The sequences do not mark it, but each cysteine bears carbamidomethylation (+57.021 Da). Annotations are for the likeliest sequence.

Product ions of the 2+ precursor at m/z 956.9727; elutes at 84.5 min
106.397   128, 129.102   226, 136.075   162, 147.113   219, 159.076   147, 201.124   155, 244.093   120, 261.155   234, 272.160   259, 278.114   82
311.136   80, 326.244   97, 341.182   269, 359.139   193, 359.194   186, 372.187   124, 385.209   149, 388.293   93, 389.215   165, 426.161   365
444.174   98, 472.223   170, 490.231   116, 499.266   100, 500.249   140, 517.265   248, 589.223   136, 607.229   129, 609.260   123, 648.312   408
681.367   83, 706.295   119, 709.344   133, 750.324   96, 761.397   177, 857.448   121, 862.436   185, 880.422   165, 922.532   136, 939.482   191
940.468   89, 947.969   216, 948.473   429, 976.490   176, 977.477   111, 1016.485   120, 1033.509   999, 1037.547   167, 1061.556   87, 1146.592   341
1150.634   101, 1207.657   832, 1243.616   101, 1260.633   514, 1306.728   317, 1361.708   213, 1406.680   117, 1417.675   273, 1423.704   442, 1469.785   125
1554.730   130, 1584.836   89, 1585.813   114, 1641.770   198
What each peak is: {"129.102": "y1-H2O", "136.075": "immonium Y", "147.113": "y1", "159.076": "b2", "201.124": "internal IS", "261.155": "y2", "272.160": "b3", "278.114": "internal YN", "341.182": "b4-H2O", "359.194": "b4", "372.187": "y3-NH3", "389.215": "y3", "472.223": "b5-H2O", "490.231": "b5", "500.249": "y4-NH3", "648.312": "y5", "761.397": "y6", "862.436": "y7", "880.422": "b8", "947.969": "p-H2O^2", "948.473": "p-H2O^2 iso1", "976.490": "y8", "1016.485": "y9-NH3", "1033.509": "y9", "1146.592": "y10", "1243.616": "y11-NH3", "1260.633": "y11", "1406.680": "y12-NH3", "1423.704": "y12", "1554.730": "y13", "1641.770": "y14"}
Plausible peptides:
#1 SAISMYNLGNTLMQQNK, probable, 90%
Molecular formula: C80H133N23O27S2
Monoisotopic mass: 1911.9183 Da
Explained intensity: 57%
Cleavages seen: 14 of 16
Observed mass: 1911.931 Da

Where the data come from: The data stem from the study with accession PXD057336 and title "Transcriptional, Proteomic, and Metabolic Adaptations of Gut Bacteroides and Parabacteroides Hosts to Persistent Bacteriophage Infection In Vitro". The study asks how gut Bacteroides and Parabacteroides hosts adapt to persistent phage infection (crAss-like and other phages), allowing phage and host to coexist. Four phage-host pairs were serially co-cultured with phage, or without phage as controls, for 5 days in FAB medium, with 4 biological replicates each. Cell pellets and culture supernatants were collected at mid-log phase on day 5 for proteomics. Enzyme: trypsin. Run on Orbitrap Exploris 480, fragmented with HCD.